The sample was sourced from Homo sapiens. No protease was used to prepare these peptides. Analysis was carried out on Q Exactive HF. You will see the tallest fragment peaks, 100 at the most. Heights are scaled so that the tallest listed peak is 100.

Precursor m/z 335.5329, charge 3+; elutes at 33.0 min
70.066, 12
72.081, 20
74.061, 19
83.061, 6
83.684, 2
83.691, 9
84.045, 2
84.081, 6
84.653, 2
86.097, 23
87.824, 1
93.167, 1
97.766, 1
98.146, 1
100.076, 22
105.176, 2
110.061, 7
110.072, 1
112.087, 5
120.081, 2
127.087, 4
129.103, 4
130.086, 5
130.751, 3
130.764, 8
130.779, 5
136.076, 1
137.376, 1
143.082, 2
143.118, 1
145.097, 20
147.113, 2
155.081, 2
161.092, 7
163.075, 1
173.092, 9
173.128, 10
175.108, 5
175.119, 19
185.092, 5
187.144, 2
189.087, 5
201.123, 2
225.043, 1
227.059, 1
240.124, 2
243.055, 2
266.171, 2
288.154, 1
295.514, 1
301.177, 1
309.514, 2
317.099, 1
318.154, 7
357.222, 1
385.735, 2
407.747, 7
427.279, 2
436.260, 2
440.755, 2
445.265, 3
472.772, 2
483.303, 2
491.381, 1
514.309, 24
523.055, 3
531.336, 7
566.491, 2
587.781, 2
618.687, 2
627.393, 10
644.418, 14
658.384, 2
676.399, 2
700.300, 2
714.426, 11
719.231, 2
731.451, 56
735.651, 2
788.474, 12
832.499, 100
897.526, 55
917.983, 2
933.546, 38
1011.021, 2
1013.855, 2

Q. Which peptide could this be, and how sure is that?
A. ATTSLSLRR
Match confidence: 0.99

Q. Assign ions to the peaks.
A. y7 at 832.50, y6 at 731.45, y8 at 933.55, y4-NH3 at 514.31, immonium L/I at 86.10, a2 at 145.10, y1 at 175.12, immonium T at 74.06, y5 at 644.42, y6-NH3 at 714.43, internal SL-CO at 173.13, y5-NH3 at 627.39, b2 at 173.09, y4 at 531.34, internal TS-CO at 161.09, y7-H2O^2 at 407.75, internal TS at 189.09, immonium R-NH3 at 112.09, internal SL at 201.12, y3-NH3 at 427.28, b2-H2O at 155.08, y4^2 at 266.17, y6-H2O^2 at 357.22, internal SLS at 288.15

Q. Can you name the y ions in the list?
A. y1, y4, y5, y6, y7 and y8.

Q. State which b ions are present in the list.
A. b2.